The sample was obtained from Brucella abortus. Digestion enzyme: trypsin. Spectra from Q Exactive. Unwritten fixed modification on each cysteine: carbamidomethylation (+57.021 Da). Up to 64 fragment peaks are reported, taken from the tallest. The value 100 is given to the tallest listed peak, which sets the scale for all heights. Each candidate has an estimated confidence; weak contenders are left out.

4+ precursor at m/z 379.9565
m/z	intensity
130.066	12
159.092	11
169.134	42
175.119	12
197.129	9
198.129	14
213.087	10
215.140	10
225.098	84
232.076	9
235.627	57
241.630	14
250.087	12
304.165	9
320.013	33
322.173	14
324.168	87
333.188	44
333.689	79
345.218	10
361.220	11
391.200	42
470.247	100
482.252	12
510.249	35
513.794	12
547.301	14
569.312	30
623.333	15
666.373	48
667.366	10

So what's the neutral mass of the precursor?
The m/z less the proton mass (1.00728), all multiplied by 4, is 1515.797 Da.

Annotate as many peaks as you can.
{"y1+": 175.12, "y3+": 333.19, "y4+": 470.25, "y4++": 235.63, "y5+": 569.31, "y6+": 666.37, "y6++": 333.69, "y7++": 391.20, "b2+": 225.10, "b3+": 324.17, "b4+": 510.25, "b5+": 623.33, "a4+": 482.25, "int PV-CO": 169.13, "int PV": 197.13, "int DP": 213.09, "imm W": 159.09}

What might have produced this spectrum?
* SHVWIIDPVHGTR (firm)

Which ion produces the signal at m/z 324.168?
m/z 324.168, ion b3+, the first 3 residues (SHV), charge 1+.